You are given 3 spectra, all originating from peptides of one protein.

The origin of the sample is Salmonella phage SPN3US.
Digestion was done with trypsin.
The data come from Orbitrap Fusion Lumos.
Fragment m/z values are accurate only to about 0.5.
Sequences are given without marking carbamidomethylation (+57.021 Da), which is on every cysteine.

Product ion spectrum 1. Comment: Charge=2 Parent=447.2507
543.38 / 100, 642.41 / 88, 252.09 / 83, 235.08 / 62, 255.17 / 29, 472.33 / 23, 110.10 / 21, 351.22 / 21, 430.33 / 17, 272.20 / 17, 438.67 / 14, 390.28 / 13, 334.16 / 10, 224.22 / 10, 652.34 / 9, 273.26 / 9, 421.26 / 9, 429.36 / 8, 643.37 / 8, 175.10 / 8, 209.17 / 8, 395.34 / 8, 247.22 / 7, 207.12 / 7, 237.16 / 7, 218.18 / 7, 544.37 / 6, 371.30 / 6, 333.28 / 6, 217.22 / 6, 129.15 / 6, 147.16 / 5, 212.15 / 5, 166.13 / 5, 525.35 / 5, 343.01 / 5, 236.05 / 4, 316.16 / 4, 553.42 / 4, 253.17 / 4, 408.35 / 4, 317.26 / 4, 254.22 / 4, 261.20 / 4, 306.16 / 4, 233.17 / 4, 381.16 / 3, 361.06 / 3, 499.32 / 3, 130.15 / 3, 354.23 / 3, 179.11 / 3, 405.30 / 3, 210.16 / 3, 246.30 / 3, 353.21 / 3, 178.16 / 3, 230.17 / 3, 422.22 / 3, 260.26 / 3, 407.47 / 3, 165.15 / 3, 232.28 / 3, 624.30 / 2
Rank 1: NHVATVPR (99%)
Annotated peaks: imm. H at 110.10, y1 at 175.10, a2 at 224.22, b2-NH3 at 235.08, b2 at 252.09, y2-NH3 at 255.17, y2 at 272.20, b3-H2O at 333.28, b3-NH3 at 334.16, b3 at 351.22, y3-H2O at 353.21, y3-NH3 at 354.23, y3 at 371.30, y7++ at 390.28, b4-NH3 at 405.30, y4 at 472.33, y5-H2O at 525.35, y5 at 543.38, y5 iso1 at 544.37, y6 at 642.41, y6 iso1 at 643.37

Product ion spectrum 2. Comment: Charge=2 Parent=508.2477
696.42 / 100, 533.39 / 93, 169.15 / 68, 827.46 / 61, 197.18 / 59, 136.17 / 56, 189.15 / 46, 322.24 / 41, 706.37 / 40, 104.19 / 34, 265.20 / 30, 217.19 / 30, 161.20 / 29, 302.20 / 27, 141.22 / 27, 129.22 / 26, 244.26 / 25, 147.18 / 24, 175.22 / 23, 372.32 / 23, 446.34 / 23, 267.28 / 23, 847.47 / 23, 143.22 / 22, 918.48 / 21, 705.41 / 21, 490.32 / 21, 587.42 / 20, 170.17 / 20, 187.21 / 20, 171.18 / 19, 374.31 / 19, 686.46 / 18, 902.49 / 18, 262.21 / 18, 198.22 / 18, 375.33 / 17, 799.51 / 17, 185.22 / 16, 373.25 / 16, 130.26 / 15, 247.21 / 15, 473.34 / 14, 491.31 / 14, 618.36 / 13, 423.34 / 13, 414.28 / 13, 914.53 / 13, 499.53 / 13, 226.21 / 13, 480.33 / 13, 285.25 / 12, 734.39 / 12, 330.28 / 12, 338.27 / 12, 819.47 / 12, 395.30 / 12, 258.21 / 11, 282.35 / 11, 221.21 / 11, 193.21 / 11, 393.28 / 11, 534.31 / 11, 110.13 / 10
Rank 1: TSMYSAISR (99%)
Annotated peaks: imm. M at 104.19, imm. Y at 136.17, a2 at 161.20, y1 at 175.22, b2 at 189.15, y2 at 262.21, y5++ at 267.28, b3-H2O at 302.20, y3 at 375.33, y7++ at 414.28, y4 at 446.34, precursor-H2O++ at 499.53, y5 at 533.39, y5 iso1 at 534.31, y6 at 696.42, y7 at 827.46, y8 at 914.53

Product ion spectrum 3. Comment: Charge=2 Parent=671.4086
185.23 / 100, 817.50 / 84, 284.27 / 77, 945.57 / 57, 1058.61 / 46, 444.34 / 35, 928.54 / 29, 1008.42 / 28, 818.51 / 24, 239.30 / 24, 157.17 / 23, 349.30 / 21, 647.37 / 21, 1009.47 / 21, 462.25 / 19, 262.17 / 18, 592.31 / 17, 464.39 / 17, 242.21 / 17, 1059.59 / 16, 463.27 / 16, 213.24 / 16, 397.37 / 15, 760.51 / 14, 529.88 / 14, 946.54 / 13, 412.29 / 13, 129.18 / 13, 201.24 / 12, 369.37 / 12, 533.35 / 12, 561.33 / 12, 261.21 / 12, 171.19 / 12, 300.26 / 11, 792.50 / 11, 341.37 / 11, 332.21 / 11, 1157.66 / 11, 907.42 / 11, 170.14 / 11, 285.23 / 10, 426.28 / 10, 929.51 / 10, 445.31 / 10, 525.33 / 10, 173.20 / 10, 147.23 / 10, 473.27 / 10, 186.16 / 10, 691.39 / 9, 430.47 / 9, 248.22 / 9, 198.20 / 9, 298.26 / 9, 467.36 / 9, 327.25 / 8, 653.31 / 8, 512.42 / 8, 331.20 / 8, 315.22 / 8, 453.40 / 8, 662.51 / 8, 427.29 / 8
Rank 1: IAVLQGINALTTK (99%)
Annotated peaks: y1-H2O at 129.18, y1 at 147.23, a2 at 157.17, b2 at 185.23, y2 at 248.22, b3 at 284.27, y6-H2O++ at 315.22, y3-H2O at 331.20, y3-NH3 at 332.21, y3 at 349.30, a4 at 369.37, b4 at 397.37, y4-H2O at 444.34, y4 at 462.25, y9++ at 473.27, b5 at 525.33, y10++ at 529.88, y5 at 533.35, y6 at 647.37, precursor-H2O++ at 662.51, y7 at 760.51, b8-NH3 at 792.50, y8 at 817.50, y8 iso1 at 818.51, y9-NH3 at 928.54, y9-NH3 iso1 at 929.51, y9 at 945.57, y9 iso1 at 946.54, y10 at 1058.61, y10 iso1 at 1059.59, y11 at 1157.66

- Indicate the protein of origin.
  Uncharacterized protein (SPN3US_0070, G5DEG3).

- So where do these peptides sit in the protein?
  TSMYSAISR (72-80), IAVLQGINALTTK (96-108), NHVATVPR (253-260).

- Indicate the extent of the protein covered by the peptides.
  Coverage: 30 of 286 residues, 10%.